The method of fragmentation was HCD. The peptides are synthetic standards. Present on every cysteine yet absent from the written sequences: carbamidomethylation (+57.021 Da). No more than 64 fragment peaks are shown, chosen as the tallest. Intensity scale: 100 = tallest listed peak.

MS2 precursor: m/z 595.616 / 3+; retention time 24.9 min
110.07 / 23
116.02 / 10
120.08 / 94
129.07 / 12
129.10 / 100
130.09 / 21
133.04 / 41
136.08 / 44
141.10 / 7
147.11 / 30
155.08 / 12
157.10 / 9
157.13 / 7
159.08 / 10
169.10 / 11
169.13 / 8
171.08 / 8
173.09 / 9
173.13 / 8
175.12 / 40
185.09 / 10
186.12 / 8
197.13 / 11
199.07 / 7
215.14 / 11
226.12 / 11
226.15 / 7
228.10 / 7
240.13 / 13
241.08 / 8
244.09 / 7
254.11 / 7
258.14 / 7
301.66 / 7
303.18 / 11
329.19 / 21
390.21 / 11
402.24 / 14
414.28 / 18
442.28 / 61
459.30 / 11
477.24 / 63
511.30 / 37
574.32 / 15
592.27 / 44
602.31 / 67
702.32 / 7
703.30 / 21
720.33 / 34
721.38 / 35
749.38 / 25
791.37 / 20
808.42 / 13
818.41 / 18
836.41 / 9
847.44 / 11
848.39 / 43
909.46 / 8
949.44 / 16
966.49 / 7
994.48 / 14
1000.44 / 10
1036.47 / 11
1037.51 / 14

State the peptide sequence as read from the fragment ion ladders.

Precursor m/z = 595.616, charge = 3+, neutral mass = 1783.826 Da.

The y ladder begins at 19.018 (water plus a proton) and is read from the C-terminus:
y1 175.12: +156.10 = R
y2 303.18: +128.06 = Q
y3 390.21: +87.03 = S
y4 477.24: +87.03 = S
y5 592.27: +115.03 = D
y6 720.33: +128.06 = Q
y7 791.37: +71.04 = A
y8 848.39: +57.02 = G
y9 949.44: +101.05 = T
y10 1036.47: +87.03 = S
Gap from the last y ion to MH+: 748.36 = a gap, left open

From a start of one proton (1.007), the b ions read from the N-terminal end:
b(n) 329.19: +328.18 = a gap, left open
b(n) 442.28: +113.09 = L/I
b(n) 602.31: +160.03 = C(+57.02)
b(n) 749.38: +147.07 = F
b(n) 836.41: +87.03 = S
b(n) 994.48: +158.07 = a gap, perhaps A + S, or G + T

From these steps alone: <328.18>LCFSTGAQDSSQR. L stands for leucine or isoleucine, which have the same mass.

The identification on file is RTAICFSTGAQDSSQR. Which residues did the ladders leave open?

The gap of 328.18 is RTA, calculated 328.186.
Peptide mass: 1783.827 Da (calculated).

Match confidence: 0.99
Fragment annotation:
mz,ion
120.08,imm. F
129.07,internal-GA
133.04,imm. C(cam)
155.08,internal-TA-18
159.08,internal-TG
173.09,internal-TA
175.12,y1
244.09,internal-QD
301.66,b5^2+
303.18,y2
329.19,b3
390.21,y3
414.28,a4
442.28,b4
477.24,y4
592.27,y5
602.31,b5
702.32,y6-18
703.30,y6-17
720.33,y6
721.38,a6
749.38,b6
791.37,y7
818.41,b7-18
836.41,b7
848.39,y8
949.44,y9
966.49,a9
994.48,b9
1036.47,y10